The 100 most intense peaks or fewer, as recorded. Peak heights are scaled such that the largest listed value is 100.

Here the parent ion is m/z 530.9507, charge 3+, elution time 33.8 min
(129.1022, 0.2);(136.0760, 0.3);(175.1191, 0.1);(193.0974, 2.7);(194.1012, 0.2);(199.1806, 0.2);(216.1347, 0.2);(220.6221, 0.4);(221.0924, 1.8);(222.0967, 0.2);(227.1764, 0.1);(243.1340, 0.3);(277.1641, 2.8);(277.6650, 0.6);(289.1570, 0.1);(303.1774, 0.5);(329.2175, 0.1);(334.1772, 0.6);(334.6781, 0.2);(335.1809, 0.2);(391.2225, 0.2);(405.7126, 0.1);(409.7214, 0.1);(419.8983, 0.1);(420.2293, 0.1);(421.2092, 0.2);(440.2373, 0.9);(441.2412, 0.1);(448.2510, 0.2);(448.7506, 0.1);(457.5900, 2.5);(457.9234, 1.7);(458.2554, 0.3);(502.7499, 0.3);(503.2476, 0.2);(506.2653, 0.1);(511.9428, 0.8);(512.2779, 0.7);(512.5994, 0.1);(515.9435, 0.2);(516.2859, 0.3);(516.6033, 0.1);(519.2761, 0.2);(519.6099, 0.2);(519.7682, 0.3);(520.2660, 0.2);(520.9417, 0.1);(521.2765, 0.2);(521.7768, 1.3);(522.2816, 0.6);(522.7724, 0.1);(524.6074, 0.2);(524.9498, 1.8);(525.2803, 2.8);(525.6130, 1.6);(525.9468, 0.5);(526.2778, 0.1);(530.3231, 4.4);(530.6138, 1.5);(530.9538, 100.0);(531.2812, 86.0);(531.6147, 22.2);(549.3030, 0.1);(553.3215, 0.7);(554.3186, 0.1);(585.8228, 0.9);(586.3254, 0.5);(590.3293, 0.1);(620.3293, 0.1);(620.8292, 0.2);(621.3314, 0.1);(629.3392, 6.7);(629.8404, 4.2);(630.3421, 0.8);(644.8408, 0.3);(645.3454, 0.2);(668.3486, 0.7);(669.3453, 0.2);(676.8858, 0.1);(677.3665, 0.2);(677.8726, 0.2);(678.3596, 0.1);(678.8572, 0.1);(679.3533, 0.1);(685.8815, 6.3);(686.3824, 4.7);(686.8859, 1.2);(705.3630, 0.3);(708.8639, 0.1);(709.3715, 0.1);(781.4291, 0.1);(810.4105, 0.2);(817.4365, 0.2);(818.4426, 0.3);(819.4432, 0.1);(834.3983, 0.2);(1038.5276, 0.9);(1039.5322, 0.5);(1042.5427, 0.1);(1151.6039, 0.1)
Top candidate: GYISKFNLDLHQR
Reliability: 99%
Also possible: n/a
Modified residues: none | Precursor error: -0.7 ppm | Matched intensity: 57% | Bond coverage: 11 of 12
Explained peaks:
| m/z | ion |
|---|---|
| 136.08 | imm Y |
| 175.12 | y1 |
| 193.10 | a2 |
| 194.10 | a2 M+1 |
| 216.13 | SK internal |
| 220.62 | y3^2 |
| 221.09 | b2 |
| 222.10 | b2 M+1 |
| 277.16 | y4^2 |
| 277.67 | y4^2 M+1 |
| 303.18 | y2 |
| 329.22 | ISK internal |
| 334.18 | b3 |
| 335.18 | b3 M+1 |
| 391.22 | y6^2 |
| 405.71 | b7^2 |
| 419.90 | y10^3 |
| 420.23 | y10^3 M+1 |
| 421.21 | b4 |
| 440.24 | y3 |
| 441.24 | y3 M+1 |
| 457.59 | y11^3 |
| 457.92 | y11^3 M+1 |
| 458.26 | y11^3 M+2 |
| 511.94 | y12^3 |
| 512.28 | y12^3 M+1 |
| 519.77 | b9^2 |
| 520.27 | b9^2 M+1 |
| 521.78 | y8^2 |
| 522.28 | y8^2 M+1 |
| 524.95 | prec-18^3 |
| 525.28 | prec-17^3 |
| 525.61 | prec-17^3 M+1 |
| 525.95 | prec-17^3 M+2 |
| 526.28 | prec-17^3 M+3 |
| 530.95 | prec^3 |
| 549.30 | b5 |
| 553.32 | y4 |
| 585.82 | y9^2 |
| 586.33 | y9^2 M+1 |
| 620.33 | y10-18^2 |
| 620.83 | y10-17^2 |
| 621.33 | y10-17^2 M+1 |
| 629.34 | y10^2 |
| 629.84 | y10^2 M+1 |
| 630.34 | y10^2 M+2 |
| 644.84 | b11^2 |
| 645.35 | b11^2 M+1 |
| 668.35 | y5 |
| 677.37 | y11-17^2 |
| 677.87 | y11-17^2 M+1 |
| 678.36 | b6-18 |
| 685.88 | y11^2 |
| 686.38 | y11^2 M+1 |
| 686.89 | y11^2 M+2 |
| 708.86 | b12^2 |
| 709.37 | b12^2 M+1 |
| 781.43 | y6 |
| 810.41 | b7 |
| 1038.53 | b9 |
| 1039.53 | b9 M+1 |
| 1042.54 | y8 |
| 1151.60 | b10 |

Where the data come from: Experimental condition: run type: standard. Fragmentation by HCD. Source: synthetic peptides.